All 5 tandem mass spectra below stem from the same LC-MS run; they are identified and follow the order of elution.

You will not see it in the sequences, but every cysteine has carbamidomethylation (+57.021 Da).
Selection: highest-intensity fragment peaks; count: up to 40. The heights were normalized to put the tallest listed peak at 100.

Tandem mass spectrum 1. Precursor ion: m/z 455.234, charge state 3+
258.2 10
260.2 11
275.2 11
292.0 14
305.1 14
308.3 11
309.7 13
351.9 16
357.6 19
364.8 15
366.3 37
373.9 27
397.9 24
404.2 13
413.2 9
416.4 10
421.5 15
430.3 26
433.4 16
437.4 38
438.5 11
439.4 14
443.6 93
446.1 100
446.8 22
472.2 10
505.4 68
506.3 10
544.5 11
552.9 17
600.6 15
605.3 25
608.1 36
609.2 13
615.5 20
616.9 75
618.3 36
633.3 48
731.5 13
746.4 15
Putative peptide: MKTEQLQTEQK
Probability correct: 0.99
Other contenders: none found
Taxon: Bacillus subtilis
Observed mass: 1362.680 Da
Order not fixed by the main ion series: T3-Q5, Q10-K11
Annotated peaks:
260.2,b2
275.2,y2
309.7,b5(2+)
366.3,b6(2+)
373.9,y6(2+)
404.2,y3
430.3,b7(2+)
505.4,y4
506.3,y4 isotope
552.9,y9(2+)
616.9,y10(2+)
618.3,b5
633.3,y5
731.5,b6
746.4,y6

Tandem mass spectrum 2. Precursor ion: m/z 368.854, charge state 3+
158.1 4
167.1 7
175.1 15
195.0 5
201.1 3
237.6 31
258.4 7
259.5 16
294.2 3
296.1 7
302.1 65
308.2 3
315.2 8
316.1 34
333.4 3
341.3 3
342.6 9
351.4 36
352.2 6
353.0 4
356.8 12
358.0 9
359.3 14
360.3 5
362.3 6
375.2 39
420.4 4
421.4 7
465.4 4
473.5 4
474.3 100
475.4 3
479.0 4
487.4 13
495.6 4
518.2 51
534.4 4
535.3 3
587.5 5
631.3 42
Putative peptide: MRDDIVNNK
Probability correct: 0.99
Other contenders: none found
Taxon: Bacillus subtilis
Observed mass: 1103.540 Da
Order not fixed by the main ion series: R2-D3, N7-K9
Annotated peaks:
237.6,y4(2+)
259.5,b4(2+)
294.2,y5(2+)
316.1,b5(2+)
342.6,y6-18(2+)
351.4,y6(2+)
356.8,b6-18(2+)
375.2,y3
474.3,y4
475.4,y4 isotope
487.4,y8(2+)
518.2,b4
631.3,b5

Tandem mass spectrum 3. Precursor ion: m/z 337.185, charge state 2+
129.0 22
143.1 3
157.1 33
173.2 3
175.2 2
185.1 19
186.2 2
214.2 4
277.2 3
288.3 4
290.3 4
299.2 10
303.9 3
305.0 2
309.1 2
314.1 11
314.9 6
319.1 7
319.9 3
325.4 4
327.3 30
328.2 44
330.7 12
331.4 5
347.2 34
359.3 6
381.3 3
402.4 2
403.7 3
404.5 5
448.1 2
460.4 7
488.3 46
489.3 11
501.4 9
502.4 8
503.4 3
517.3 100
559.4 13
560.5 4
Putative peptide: GVGLGDR
Probability correct: 0.99
Other contenders: none found
Taxon: Bacillus subtilis
Observed mass: 672.355 Da
Order not fixed by the main ion series: G1-V2
Annotated peaks:
129.0,a2
157.1,b2
175.2,y1
214.2,b3
290.3,y2
327.3,b4
328.2,p-18(2+)
347.2,y3
517.3,y5

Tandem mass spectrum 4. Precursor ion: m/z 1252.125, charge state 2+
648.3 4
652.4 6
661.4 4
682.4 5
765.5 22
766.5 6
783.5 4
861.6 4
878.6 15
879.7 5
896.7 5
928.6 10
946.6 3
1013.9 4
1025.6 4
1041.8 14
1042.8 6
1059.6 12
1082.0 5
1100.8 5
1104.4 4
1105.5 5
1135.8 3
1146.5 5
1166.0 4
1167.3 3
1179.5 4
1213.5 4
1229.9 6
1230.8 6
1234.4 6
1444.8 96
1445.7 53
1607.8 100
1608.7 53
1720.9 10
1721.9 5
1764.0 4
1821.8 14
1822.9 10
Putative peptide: IVELGGLTIYPDQNEAEWNSVR
Probability correct: 0.90
Other contenders: none found
Taxon: Bacillus subtilis
Observed mass: 2502.235 Da
Order not fixed by the main ion series: I1-L7, P11-E15, A16-E17, W18-R22
Annotated peaks:
661.4,y5
682.4,b7
765.5,b8-18
783.5,b8
861.6,y7
878.6,b9-18
879.7,b9-18 isotope
896.7,b9
1041.8,b10-18
1042.8,b10-18 isotope
1059.6,b10
1444.8,y12
1445.7,y12 isotope
1607.8,y13
1608.7,y13 isotope
1720.9,y14
1721.9,y14 isotope
1821.8,y15
1822.9,y15 isotope

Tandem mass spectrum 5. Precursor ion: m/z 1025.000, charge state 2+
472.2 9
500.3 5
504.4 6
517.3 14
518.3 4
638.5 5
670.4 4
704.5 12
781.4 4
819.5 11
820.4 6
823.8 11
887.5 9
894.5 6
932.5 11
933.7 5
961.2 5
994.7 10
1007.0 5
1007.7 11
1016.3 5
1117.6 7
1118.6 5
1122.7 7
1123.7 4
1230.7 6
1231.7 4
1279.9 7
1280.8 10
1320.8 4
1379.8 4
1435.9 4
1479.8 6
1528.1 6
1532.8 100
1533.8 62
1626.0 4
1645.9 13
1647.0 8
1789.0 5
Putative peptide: AGFQLPDCEVLDTVELSR
Probability correct: 0.99
Other contenders: none found
Taxon: Bacillus subtilis
Observed mass: 2047.985 Da
Order not fixed by the main ion series: A1-G2, P6-D7, C8-V10, T13-V14, E15-R18
Annotated peaks:
500.3,b5-17
504.4,y4
517.3,b5
518.3,b5 isotope
704.5,y6
819.5,y7
820.4,y7 isotope
823.8,y14(2+)
887.5,y15(2+)
932.5,y8
933.7,y8 isotope
961.2,y16(2+)
1016.3,p-18(2+)
1117.6,b10
1118.6,b10 isotope
1230.7,b11
1231.7,b11 isotope
1320.8,y11
1532.8,y13
1533.8,y13 isotope
1645.9,y14
1647.0,y14 isotope

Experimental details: Sample source (organism): Bacillus subtilis subsp. subtilis str. 168. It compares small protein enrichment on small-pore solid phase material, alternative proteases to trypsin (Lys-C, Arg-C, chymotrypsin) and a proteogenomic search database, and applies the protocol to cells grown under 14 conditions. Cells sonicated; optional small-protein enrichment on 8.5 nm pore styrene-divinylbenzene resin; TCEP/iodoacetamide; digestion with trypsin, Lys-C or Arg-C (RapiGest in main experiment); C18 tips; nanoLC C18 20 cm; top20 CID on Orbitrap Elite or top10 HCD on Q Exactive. Conditions of this sample: strain: 168 trp+; material: cells; extract: trypsin digest; method: LTQ Orbitrap Elite, CID. enzyme=trypsin. These are CID spectra. MS2 resolution: low (0.5 m/z tolerance).